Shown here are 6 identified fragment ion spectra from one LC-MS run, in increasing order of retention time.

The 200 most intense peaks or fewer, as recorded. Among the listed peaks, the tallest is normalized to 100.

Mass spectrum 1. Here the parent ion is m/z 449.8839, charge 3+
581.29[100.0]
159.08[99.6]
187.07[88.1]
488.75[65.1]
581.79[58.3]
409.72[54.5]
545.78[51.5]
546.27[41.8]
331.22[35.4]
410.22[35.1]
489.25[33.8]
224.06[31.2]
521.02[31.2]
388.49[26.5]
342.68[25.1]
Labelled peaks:
| m/z | ion |
|---|---|
| 331.22 | y2 +RR |
| 409.72 | y7++ |
| 488.75 | y9++ +SA |
| 581.29 | y11++ +AN |
| 187.07 | b2 +DA |
| 159.08 | a2 |
| 489.25 | y9++ isotope |
| 581.79 | y11++ isotope |
Likeliest peptide: DAANSAPAFGDRR
How sure: 90%

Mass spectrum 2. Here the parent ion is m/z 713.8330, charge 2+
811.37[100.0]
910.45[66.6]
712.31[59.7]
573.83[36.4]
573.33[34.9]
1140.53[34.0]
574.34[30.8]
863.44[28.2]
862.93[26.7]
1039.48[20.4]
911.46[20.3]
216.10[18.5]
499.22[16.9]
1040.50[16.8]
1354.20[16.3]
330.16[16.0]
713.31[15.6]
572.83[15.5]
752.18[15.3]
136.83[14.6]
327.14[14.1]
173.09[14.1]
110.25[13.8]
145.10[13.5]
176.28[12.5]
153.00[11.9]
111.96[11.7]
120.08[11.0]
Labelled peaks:
| m/z | ion |
|---|---|
| 811.37 | y7 |
| 1039.48 | y9 +EV |
| 1140.53 | y10 +T |
| 173.09 | b2 +AT |
| 499.22 | b5-H2O |
| 145.10 | a2 |
| 216.10 | internal TN |
| 330.16 | internal TEV |
| 120.08 | immonium F |
Likeliest peptide: ATNTEVVSCEFAR
How sure: 90%

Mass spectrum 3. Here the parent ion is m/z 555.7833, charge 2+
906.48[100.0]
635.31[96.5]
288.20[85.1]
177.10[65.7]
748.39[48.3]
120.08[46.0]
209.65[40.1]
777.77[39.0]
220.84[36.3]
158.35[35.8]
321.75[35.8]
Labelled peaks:
| m/z | ion |
|---|---|
| 288.20 | y2 +IR |
| 635.31 | y5 +TMD |
| 748.39 | y6 +I |
| 906.48 | y8 +SA |
| 177.10 | a2 |
| 120.08 | immonium F |
Likeliest peptide: GFSAITMDIR
How sure: 90%

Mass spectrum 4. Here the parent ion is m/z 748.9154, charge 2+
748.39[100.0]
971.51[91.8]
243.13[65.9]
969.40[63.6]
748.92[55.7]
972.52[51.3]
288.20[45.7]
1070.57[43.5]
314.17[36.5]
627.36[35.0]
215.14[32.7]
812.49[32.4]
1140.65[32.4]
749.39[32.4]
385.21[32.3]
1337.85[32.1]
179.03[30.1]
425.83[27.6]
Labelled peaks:
| m/z | ion |
|---|---|
| 971.51 | y8 |
| 1070.57 | y9 +V |
| 243.13 | b2 +LE |
| 314.17 | b3 +A |
| 215.14 | a2 |
| 972.52 | y8 isotope |
Likeliest peptide: LEAIVPVINNQMR
How sure: 90%

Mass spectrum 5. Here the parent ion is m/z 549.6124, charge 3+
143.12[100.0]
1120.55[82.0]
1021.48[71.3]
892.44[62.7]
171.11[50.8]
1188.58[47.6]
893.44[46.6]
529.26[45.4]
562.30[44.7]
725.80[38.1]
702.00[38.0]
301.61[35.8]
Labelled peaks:
| m/z | ion |
|---|---|
| 529.26 | y5 |
| 892.44 | y8 +SYI |
| 1021.48 | y9 +E |
| 1120.55 | y10 +V |
| 171.11 | b2 +VA |
| 143.12 | a2 |
| 893.44 | y8 isotope |
Likeliest peptide: VAAEGVVESYIHMGGK
How sure: 90%

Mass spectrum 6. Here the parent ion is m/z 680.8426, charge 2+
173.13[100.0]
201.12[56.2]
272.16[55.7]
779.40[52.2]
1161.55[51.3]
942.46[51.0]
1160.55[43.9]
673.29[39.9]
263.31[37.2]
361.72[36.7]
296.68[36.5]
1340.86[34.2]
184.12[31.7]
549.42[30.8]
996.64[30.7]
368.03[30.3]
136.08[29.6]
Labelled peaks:
| m/z | ion |
|---|---|
| 942.46 | y8 |
| 201.12 | b2 +SL |
| 272.16 | b3 +A |
| 173.13 | a2 |
| 136.08 | immonium Y |
Likeliest peptide: SLAFYEDALGFK
How sure: 90%

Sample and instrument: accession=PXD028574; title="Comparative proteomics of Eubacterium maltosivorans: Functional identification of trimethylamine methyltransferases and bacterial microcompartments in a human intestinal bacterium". The sample derives from Eubacterium maltosivorans. Eubacterium maltosivorans, a human gut bacterium, was grown on different quaternary amines (carnitine, choline, betaine) and a further condition to identify proteins such as trimethylamine methyltransferases and bacterial microcompartment proteins involved in their degradation. Each condition was done in two biological replicates and analysed by shotgun proteomics. The sample: material: cells; medium: basal medium with 2.5 g/L peptone and 2.5 g/L yeast extract; treatment: carnitine; dose: 20 mM; time: late exponential phase. Digestion: trypsin. Acquired on Orbitrap Exploris 480 with HCD.